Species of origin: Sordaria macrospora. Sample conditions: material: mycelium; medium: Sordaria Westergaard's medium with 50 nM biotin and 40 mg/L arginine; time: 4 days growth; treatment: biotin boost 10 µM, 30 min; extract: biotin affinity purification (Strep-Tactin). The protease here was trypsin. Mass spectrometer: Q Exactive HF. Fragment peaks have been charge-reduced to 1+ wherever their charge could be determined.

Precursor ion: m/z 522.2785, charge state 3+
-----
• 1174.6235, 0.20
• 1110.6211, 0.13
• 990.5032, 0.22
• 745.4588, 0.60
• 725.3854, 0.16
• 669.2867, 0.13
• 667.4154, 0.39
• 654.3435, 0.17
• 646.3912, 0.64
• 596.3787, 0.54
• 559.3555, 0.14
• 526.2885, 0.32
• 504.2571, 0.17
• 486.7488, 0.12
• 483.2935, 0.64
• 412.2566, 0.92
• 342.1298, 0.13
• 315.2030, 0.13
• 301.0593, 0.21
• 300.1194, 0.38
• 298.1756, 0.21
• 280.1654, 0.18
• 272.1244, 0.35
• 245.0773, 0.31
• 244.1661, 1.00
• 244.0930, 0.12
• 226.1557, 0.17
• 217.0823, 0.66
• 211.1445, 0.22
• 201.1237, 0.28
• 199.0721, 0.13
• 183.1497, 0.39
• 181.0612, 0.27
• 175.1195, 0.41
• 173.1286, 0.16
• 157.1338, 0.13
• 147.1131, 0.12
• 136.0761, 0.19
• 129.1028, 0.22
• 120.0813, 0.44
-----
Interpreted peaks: 129.1028 -> y1-18 | 147.1131 -> y1 | 173.1286 -> int LS-28 | 183.1497 -> int PL-28 | 201.1237 -> int LS | 211.1445 -> int PL | 217.0823 -> a2 | 226.1557 -> y2-18 | 244.0930 -> int DQ | 244.1661 -> y2 | 245.0773 -> b2 | 298.1756 -> y3-17 | 315.2030 -> y3 | 342.1298 -> b3 | 412.2566 -> y4 | 483.2935 -> y5 | 526.2885 -> int PLSLD | 596.3787 -> y6 | 654.3435 -> int PLSLDQ | 667.4154 -> y7 | 1110.6211 -> y11
Leading candidate: DEPLSLDQALAPAPK 99%
Calculated mass: 1563.8144 Da; Precursor mass error: -0.5 ppm; Matched intensity: 59%; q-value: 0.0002; From protein: BTB domain-containing protein (SMACR_07310, A0A8S8ZHR1); Position in protein: 928-942; Species: Sordaria macrospora; Stretches of unproven order: D1-E2, S5-Q8